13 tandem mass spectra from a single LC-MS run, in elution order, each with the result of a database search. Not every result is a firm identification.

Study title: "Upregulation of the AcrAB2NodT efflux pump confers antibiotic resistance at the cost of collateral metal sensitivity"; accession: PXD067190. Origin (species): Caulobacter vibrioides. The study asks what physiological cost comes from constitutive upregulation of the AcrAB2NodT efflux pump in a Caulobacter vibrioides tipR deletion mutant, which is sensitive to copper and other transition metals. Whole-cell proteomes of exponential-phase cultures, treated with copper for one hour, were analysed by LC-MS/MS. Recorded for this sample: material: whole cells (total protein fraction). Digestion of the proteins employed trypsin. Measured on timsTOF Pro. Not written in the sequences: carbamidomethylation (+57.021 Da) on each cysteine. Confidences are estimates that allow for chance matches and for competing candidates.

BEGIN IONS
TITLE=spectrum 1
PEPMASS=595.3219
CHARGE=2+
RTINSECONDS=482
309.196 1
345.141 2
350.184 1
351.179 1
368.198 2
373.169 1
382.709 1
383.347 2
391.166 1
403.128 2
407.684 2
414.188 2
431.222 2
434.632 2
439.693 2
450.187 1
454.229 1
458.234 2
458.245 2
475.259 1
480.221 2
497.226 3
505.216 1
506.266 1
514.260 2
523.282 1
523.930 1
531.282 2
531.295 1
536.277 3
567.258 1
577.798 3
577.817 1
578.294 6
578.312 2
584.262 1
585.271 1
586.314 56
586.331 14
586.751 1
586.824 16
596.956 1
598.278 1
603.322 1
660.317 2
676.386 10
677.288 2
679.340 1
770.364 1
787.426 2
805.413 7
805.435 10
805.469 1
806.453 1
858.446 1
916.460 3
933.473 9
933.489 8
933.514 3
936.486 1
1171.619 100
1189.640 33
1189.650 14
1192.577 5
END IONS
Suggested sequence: QKQESIESLK 80%
Labelled peaks:
mz,ion
345.14,internal-QES
458.25,y8-H2O++
514.26,b4
531.30,y9++
584.26,b5-NH3
586.31,parent-H2O++
676.39,y6
787.43,y7-H2O
805.44,y7
916.46,y8-NH3
933.49,y8
1189.64,parent

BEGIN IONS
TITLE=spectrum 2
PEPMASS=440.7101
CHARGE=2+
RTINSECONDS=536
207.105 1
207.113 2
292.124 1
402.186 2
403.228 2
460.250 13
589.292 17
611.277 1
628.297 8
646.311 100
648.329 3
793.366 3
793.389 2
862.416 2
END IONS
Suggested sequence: SFGEGVER 99%
Theoretical neutral mass: 879.4086 Da | Intensity explained: 92% | Source protein: Large ribosomal subunit protein bL19 (rplS, P58167) | Species: Caulobacter vibrioides
Labelled peaks:
mz,ion
207.11,a2
292.12,b3
403.23,y3
460.25,y4
589.29,y5
628.30,y6-H2O
646.31,y6
793.39,y7

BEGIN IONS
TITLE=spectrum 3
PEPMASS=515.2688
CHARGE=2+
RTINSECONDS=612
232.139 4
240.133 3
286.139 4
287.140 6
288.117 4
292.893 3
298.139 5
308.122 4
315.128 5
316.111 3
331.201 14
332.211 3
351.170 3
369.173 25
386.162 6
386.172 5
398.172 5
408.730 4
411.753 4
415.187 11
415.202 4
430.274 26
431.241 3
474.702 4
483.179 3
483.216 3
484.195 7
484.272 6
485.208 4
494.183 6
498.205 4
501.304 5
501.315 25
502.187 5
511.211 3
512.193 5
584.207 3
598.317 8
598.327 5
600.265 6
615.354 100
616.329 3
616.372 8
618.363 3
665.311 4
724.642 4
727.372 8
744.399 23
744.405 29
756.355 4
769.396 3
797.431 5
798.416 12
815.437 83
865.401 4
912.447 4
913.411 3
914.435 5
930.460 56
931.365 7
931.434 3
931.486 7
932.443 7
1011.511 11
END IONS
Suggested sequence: VDAENAVVGR 99%
Theoretical neutral mass: 1028.5251 Da | Intensity explained: 59%
Labelled peaks:
mz,ion
232.14,y2
286.14,b3
315.13,internal-AEN
316.11,internal-DAE
415.19,b4
430.27,y4
501.32,y5
511.21,b5-H2O
512.19,b5-NH3
598.33,y6-NH3
600.27,b6
615.35,y6
727.37,y7-NH3
744.40,y7
797.43,y8-H2O
798.42,y8-NH3
815.44,y8
912.45,y9-H2O
930.46,y9

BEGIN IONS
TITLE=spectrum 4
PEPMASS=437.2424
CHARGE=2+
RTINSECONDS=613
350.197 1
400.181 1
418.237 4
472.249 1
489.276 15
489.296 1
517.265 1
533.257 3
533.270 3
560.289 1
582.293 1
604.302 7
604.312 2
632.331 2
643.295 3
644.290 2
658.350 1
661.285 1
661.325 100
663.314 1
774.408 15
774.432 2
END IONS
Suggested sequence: VIGDLNSR 99%
Theoretical neutral mass: 872.4716 Da | Intensity explained: 84% | Source protein: Elongation factor G (fusA, Q9A3K4) | Species: Caulobacter vibrioides
Labelled peaks:
mz,ion
400.18,internal-GDLN
472.25,y4-NH3
489.28,y4
604.30,y5
644.29,y6-NH3
661.33,y6
774.41,y7

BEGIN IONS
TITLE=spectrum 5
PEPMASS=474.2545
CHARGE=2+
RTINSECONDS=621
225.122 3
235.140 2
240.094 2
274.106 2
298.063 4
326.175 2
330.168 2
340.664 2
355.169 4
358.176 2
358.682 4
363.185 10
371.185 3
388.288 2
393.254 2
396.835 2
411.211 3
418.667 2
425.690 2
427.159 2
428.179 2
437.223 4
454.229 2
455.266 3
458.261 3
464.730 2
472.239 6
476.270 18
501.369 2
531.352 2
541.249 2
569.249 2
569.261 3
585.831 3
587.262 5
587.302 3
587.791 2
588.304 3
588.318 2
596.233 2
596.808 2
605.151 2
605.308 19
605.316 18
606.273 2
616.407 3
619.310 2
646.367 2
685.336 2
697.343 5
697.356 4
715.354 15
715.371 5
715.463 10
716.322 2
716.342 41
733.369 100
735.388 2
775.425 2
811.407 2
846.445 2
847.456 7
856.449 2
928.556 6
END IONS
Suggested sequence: TIQELTDK 99%
Theoretical neutral mass: 946.4971 Da | Intensity explained: 57%
Labelled peaks:
mz,ion
326.18,b3-NH3
363.19,y3
454.23,b4-H2O
458.26,y4-H2O
472.24,b4
476.27,y4
587.30,y5-H2O
605.32,y5
715.35,y6-H2O
716.34,y6-NH3
733.37,y6
846.45,y7

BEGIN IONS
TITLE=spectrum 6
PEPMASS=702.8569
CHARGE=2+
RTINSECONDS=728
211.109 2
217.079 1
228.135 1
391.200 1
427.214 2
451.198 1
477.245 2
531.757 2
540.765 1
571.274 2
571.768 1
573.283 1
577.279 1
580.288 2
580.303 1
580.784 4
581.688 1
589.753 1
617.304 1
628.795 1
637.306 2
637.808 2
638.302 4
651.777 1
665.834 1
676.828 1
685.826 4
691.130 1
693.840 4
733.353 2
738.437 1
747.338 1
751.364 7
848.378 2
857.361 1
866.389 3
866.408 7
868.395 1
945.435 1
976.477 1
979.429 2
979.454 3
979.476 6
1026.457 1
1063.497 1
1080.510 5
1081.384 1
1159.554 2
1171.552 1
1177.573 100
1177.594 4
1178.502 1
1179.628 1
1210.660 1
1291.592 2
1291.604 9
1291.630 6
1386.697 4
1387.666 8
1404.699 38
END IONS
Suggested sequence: LNPTLDEMKESK 99%
Theoretical neutral mass: 1403.6966 Da | Intensity explained: 70% | Source protein: Polyribonucleotide nucleotidyltransferase (pnp, Q9AC32) | Species: Caulobacter vibrioides
Labelled peaks:
mz,ion
211.11,b2-NH3
217.08,internal-ES
228.14,b2
531.76,y9-H2O++
540.77,y9++
577.28,b10-H2O++
580.29,y10-H2O++
580.78,y10-NH3++
637.31,y11-H2O++
637.81,y11-H2O++ isotope
733.35,y6-H2O
751.36,y6
848.38,y7-H2O
866.39,y7
979.48,y8
1063.50,y9-NH3
1080.51,y9
1159.55,y10-H2O
1171.55,b10
1177.57,y10
1291.63,y11
1404.70,parent

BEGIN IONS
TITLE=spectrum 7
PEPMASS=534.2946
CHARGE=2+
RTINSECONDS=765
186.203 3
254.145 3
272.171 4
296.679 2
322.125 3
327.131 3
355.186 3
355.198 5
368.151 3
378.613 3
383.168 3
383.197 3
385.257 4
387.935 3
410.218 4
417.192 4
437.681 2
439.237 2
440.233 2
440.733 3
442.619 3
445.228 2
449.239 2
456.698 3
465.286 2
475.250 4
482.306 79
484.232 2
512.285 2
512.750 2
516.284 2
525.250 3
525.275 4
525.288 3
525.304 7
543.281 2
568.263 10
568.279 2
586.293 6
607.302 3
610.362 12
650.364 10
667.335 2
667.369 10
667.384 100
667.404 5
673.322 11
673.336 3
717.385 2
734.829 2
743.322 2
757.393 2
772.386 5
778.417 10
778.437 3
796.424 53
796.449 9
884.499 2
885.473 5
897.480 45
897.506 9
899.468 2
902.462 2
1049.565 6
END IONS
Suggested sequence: GLTEGQPLPR 99%
Theoretical neutral mass: 1066.5771 Da | Intensity explained: 66% | Source protein: Phosphoribosylaminoimidazole-succinocarboxamide synthase 1 (purC1, Q9A5F9) | Species: Caulobacter vibrioides
Labelled peaks:
mz,ion
254.15,b3-H2O
272.17,y2
383.20,b4-H2O
385.26,y3
440.23,y8-H2O++
440.73,y8-NH3++
449.24,y8++
465.29,y4-NH3
482.31,y4
525.29,parent-H2O++
568.28,b6-H2O
586.29,b6
610.36,y5
650.36,y6-NH3
667.38,y6
778.42,b8-H2O
796.42,b8
897.48,y8

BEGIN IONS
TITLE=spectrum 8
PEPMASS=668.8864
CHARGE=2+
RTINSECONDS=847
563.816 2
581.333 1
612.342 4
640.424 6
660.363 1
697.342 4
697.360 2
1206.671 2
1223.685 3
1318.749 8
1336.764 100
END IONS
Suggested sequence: LPGSQVDIRPVR 90%
Theoretical neutral mass: 1335.7623 Da | Intensity explained: 90%
Labelled peaks:
mz,ion
563.82,y10++
612.34,y11++
640.42,y5
660.36,parent-NH3++
697.36,b7
1206.67,y11-NH3
1223.69,y11
1336.76,parent

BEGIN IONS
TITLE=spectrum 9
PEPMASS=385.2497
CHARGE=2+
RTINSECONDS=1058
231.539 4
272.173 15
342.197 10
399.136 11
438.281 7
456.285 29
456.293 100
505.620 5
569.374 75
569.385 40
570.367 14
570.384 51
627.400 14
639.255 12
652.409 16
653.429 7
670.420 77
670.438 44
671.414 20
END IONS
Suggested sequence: VTIALPR 99%
Theoretical neutral mass: 768.4858 Da | Intensity explained: 53% | Source protein: Large ribosomal subunit protein uL5 (rplE, Q9A8U1) | Species: Caulobacter vibrioides
Labelled peaks:
mz,ion
272.17,y2
438.28,y4-H2O
456.29,y4
569.37,y5
652.41,y6-H2O
670.42,y6

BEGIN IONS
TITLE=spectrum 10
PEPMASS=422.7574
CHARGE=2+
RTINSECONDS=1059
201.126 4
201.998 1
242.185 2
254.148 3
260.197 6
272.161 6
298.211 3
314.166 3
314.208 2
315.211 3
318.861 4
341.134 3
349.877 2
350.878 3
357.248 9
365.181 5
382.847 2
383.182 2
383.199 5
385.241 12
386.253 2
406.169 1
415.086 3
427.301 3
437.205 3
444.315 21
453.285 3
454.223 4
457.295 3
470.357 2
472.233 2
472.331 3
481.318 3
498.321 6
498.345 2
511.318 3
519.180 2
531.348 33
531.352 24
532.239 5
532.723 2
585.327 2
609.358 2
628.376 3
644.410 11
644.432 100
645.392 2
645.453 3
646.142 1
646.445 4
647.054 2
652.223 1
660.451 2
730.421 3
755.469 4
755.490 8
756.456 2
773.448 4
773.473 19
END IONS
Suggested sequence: AEISAILK 99%
Theoretical neutral mass: 843.5066 Da | Intensity explained: 57% | Source protein: ATP synthase subunit alpha (atpA, Q9A2V7) | Species: Caulobacter vibrioides
Labelled peaks:
mz,ion
242.19,y2-H2O
254.15,internal-ISA-H2O
260.20,y2
272.16,internal-ISA
298.21,internal-AIL
314.17,b3
314.21,y6-NH3++
383.20,b4-H2O
385.24,internal-ISAI
444.32,y4
454.22,b5-H2O
472.23,b5
531.35,y5
585.33,b6
644.43,y6
755.47,y7-H2O
756.46,y7-NH3
773.47,y7

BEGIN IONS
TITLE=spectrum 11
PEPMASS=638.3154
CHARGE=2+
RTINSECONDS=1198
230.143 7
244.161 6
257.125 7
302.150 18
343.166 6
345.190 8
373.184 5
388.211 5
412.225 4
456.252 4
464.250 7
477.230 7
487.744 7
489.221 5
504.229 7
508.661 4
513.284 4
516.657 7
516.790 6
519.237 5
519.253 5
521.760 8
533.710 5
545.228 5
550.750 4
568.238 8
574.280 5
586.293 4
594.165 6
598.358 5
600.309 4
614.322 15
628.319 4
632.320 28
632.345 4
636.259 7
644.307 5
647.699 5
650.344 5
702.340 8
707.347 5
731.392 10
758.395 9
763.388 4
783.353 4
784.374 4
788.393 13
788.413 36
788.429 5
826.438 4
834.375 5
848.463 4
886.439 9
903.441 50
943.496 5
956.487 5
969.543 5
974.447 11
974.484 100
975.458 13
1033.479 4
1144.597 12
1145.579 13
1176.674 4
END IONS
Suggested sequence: MGIADGVLEADGK 99%
Theoretical neutral mass: 1274.6177 Da | Intensity explained: 51% | Source protein: 3-hydroxydecanoyl-[acyl-carrier-protein] dehydratase (fabA, Q9A246) | Species: Caulobacter vibrioides
Labelled peaks:
mz,ion
302.15,b3
373.18,b4
487.74,y10++
519.24,y5
545.23,b6
614.32,y6-H2O
632.32,y6
644.31,b7
731.39,y7
788.41,y8
886.44,b9
903.44,y9
956.49,y10-H2O
974.48,y10
1144.60,y12

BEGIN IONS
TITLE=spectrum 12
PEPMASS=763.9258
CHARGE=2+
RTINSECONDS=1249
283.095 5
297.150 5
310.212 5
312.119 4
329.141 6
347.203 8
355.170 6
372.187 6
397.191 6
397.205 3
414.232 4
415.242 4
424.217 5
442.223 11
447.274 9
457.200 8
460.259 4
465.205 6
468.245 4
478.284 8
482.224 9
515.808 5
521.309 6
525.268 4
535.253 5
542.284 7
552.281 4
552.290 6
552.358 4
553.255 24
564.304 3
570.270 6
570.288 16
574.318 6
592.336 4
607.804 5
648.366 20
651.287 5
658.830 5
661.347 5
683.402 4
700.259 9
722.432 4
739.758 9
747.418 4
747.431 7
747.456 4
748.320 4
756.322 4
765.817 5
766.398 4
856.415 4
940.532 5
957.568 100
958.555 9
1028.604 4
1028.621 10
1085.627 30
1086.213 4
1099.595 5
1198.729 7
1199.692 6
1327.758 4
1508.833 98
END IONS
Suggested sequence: QAEIGAPIVTTVATR 99%
Theoretical neutral mass: 1525.8464 Da | Intensity explained: 43%
Labelled peaks:
mz,ion
310.21,internal-PIV
312.12,b3-NH3
329.14,b3
347.20,y3
414.23,a4
424.22,b4-H2O
442.22,b4
482.22,b5-NH3
552.28,b6-H2O
553.26,b6-NH3
570.29,b6
648.37,y6
747.43,y7
940.53,y9-NH3
957.57,y9
1028.60,y10
1085.63,y11
1327.76,y13

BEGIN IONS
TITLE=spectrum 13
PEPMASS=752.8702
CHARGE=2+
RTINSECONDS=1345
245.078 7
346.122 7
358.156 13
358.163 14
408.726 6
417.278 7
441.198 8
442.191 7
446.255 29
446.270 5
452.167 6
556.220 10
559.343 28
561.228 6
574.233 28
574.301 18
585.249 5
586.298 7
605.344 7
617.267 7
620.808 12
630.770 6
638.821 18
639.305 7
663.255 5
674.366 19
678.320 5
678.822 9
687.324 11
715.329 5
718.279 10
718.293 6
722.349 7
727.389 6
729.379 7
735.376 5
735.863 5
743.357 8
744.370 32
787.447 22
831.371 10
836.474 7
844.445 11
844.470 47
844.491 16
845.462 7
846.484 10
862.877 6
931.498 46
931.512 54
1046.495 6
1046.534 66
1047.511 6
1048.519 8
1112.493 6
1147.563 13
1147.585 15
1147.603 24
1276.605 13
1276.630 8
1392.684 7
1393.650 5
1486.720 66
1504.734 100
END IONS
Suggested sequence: LDETDSGLDIDALK 99%
Theoretical neutral mass: 1503.7304 Da | Intensity explained: 56%
Labelled peaks:
mz,ion
245.08,internal-DE
346.12,internal-DET
358.16,b3
441.20,b4-H2O
446.26,y4
556.22,b5-H2O
559.34,y5
574.23,b5
574.30,y11++
638.82,y12++
674.37,y6
687.32,y13-H2O++
718.29,b7
744.37,parent-NH3++
787.45,y7
831.37,b8
844.47,y8
931.51,y9
1046.53,y10
1147.59,y11
1276.63,y12
1504.73,parent